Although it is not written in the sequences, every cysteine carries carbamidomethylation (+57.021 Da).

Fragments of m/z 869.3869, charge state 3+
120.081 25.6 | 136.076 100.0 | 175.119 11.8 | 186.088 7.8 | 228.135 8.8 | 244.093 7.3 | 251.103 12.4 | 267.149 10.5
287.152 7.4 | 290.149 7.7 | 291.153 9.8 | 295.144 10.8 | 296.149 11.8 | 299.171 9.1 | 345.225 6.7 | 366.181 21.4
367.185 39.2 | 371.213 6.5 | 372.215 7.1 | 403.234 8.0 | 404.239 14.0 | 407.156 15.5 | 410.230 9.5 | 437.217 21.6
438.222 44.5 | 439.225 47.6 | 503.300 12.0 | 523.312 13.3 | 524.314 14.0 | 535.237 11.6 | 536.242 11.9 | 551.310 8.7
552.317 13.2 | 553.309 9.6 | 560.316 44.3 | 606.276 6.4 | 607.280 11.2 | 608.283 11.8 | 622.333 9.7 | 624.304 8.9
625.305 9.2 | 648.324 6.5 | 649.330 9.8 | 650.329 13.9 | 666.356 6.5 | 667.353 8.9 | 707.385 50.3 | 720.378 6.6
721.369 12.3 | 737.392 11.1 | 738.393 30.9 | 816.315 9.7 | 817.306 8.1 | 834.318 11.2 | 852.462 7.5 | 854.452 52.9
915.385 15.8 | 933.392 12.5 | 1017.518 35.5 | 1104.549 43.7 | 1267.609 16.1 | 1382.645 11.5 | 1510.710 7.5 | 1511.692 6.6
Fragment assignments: 175.12 (y1) | 345.23 (y3) | 503.30 (y5) | 560.32 (y6) | 707.39 (y7) | 854.45 (y8) | 1017.52 (y9) | 1104.55 (y10) | 1267.61 (y11) | 1382.65 (y12) | 1510.71 (y14) | 933.39 (b8) | 625.31 (y11-H2O^2+) | 816.32 (b7-H2O) | 817.31 (b7-NH3) | 915.39 (b8-H2O) | 287.15 (a2) | 244.09 (int. GAD) | 251.10 (int. YS) | 267.15 (int. FF-CO) | 295.14 (int. FF) | 407.16 (int. YGAD) | 120.08 (immonium F) | 136.08 (immonium Y)
Likeliest peptide: QWTTSDDVYGADYSYFFGGTGLR
Estimated confidence: 0.99
Alternatives: none close
Mods: none; Chemical formula: C119H160N28O39; Mass error: -0.3 ppm; Matched intensity: 50%; Bonds covered: 12 of 22; Protein: Porin, putative (VC_1854, Q9KQZ3); Location: 130-152; Organism: Vibrio cholerae; Measured neutral mass: 2605.139 Da; Stretches of unproven order: Q1-V8, G10-A11, G19-T20, G21-L22

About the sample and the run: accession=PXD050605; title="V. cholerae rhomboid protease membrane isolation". Derived from Vibrio cholerae O1 biovar El Tor str. N16961. Conditions of this sample: strain: N16961; material: membrane fraction; fraction: gel band 10. Protease: trypsin. Instrument used: Orbitrap Fusion Lumos.